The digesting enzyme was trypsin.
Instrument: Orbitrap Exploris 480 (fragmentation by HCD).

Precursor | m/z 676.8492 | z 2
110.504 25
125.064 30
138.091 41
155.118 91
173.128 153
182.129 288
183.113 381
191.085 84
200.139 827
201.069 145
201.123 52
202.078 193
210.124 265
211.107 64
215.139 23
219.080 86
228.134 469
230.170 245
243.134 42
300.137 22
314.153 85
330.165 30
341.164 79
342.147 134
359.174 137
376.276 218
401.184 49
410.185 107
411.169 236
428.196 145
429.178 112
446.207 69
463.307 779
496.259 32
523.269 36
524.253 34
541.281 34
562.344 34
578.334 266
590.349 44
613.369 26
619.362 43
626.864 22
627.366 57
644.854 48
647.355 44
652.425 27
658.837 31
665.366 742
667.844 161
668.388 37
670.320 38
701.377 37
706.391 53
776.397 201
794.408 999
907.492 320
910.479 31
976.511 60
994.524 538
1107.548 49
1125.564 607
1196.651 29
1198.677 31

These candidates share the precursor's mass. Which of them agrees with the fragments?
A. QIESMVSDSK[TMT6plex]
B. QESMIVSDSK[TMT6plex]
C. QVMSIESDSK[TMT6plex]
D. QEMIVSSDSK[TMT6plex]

(C)
Compare the matched b and y ions: 4 for A, 4 for B, 11 for C and 4 for D.

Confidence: very strong, 99%
Marked peaks:
| m/z | ion |
|---|---|
| 173.128 | internal SI-CO |
| 183.113 | internal SI-H2O |
| 191.085 | internal MS-CO |
| 200.139 | a2+ |
| 201.069 | internal MS-H2O |
| 201.123 | internal SI |
| 210.124 | b2-H2O+ |
| 211.107 | b2-NH3+ |
| 215.139 | internal IE-CO |
| 219.080 | internal MS |
| 228.134 | b2+ |
| 230.170 | cleaved tag |
| 243.134 | internal IE |
| 330.165 | internal SIE |
| 341.164 | b3-H2O+ |
| 342.147 | b3-NH3+ |
| 359.174 | b3+ |
| 376.276 | y1+ |
| 428.196 | b4-H2O+ |
| 429.178 | b4-NH3+ |
| 446.207 | b4+ |
| 463.307 | y2+ |
| 541.281 | b5-H2O+ |
| 578.334 | y3+ |
| 647.355 | y4-H2O+ |
| 665.366 | y4+ |
| 667.844 | precursor-H2O++ |
| 670.320 | b6-H2O+ |
| 776.397 | y5-H2O+ |
| 794.408 | y5+ |
| 907.492 | y6+ |
| 976.511 | y7-H2O+ |
| 994.524 | y7+ |
| 1107.548 | y8-H2O+ |
| 1125.564 | y8+ |